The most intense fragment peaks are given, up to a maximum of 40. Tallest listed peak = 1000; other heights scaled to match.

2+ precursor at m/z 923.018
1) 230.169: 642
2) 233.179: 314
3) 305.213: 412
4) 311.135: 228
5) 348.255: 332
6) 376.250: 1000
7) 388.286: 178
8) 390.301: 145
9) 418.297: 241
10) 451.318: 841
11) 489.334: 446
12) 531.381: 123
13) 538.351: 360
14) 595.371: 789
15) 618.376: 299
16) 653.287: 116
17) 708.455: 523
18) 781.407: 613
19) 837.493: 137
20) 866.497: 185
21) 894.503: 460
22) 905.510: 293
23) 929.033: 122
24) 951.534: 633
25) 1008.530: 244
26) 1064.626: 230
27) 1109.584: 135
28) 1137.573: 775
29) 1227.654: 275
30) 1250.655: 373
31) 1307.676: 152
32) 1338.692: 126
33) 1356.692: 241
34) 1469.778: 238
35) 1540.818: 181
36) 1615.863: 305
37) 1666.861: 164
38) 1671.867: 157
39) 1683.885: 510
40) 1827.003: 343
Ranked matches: {"[TMTpro]-AIEM[Dioxidation]LGGELGSK[TMTpro]": "probable, 90%"}
Backbone bonds with an ion: 10 of 11 | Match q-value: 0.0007 | Species: Mus musculus | Residues whose order the peaks leave open: none
Annotation: whole tag (305.213), a1 (348.255), b1 (376.250), y1 (451.318), b2 (489.334), y2 (538.351), y3 (595.371), b3 (618.376), y4 (708.455), b4 (781.407), y5 (837.493), y7 (951.534), b7 (1008.530), y8 (1064.626), a8 (1109.584), b8 (1137.573), y9 (1227.654), b9 (1250.655), b10 (1307.676), y10-H2O (1338.692), y10 (1356.692), y11 (1469.778)

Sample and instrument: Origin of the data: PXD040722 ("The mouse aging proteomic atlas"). Organism(s): Mus musculus. Experimental condition: strain: C57BL/6J; genotype: wild type; mixed in run: ages 6, 15, 24 and 30 months. Proteins were proteolysed with trypsin. The peptides were measured on Orbitrap Fusion Lumos.